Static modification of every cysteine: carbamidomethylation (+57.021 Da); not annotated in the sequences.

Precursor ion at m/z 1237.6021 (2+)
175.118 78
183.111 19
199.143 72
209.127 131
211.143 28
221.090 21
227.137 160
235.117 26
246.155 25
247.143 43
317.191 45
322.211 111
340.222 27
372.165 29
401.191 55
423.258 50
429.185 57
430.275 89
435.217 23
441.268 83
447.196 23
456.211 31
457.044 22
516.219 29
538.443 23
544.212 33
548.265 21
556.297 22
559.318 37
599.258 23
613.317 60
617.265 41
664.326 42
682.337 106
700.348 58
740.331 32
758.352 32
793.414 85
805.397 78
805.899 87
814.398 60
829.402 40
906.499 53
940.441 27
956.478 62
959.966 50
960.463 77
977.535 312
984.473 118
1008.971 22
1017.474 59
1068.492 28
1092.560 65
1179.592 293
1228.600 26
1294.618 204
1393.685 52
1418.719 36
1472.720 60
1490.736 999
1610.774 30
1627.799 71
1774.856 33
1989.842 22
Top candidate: [+26.0157]-VTLTDGSFHPVDSDALSFELAAR, strong, 90%
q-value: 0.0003; Protein: Elongation factor G (fusA, A5FMY3); Location: 588-610; Measured neutral mass: 2473.190 Da
Annotation:
| m/z | ion |
|---|---|
| 1490.736 | y14 |
| 977.535 | y9 |
| 1179.592 | y11 |
| 1294.618 | y12 |
| 227.137 | b2 |
| 209.127 | b2-H2O |
| 984.473 | b9 |
| 322.211 | b3-H2O |
| 682.337 | b7-H2O |
| 430.275 | y4 |
| 805.899 | y15-H2O²⁺ M+1 |
| 793.414 | y7 |
| 441.268 | b4 |
| 175.118 | y1 |
| 805.397 | y15-H2O²⁺ |
| 960.463 | y18²⁺ M+1 |
| 199.143 | a2 |
| 1627.799 | y15 |
| 1092.560 | y10 |
| 956.478 | a9 |
| 814.398 | y15²⁺ |
| 1472.720 | y14-H2O |
| 613.317 | b6 |
| 1017.474 | y19²⁺ |
| 700.348 | b7 |
| 429.185 | internal GSFH |
| 906.499 | y8 |
| 1393.685 | y13 |
| 959.966 | y18²⁺ |
| 423.258 | b4-H2O |
| 317.191 | y3 |
| 829.402 | b8-H2O |
| 559.318 | y5 |
| 1774.856 | y16 |
| 740.331 | b14-H2O²⁺ |
| 1610.774 | y15-NH3 |
| 372.165 | internal SFH |
| 340.222 | b3 |
| 1228.600 | prec-H2O²⁺ |
| 235.117 | internal HP |
| 246.155 | y2 |
| 556.297 | b5 |
| 1008.971 | y19-NH3²⁺ |

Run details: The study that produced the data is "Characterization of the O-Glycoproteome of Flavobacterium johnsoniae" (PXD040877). Organism of origin: Flavobacterium johnsoniae UW101. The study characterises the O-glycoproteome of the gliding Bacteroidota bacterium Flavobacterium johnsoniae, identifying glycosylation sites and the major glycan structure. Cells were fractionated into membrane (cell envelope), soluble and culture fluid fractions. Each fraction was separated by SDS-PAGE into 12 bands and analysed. Experimental condition: strain: UW101; material: soluble fraction; extract: SDS-PAGE gel bands, trypsin digest. The sample was digested using trypsin. Instrument: Orbitrap Fusion Lumos.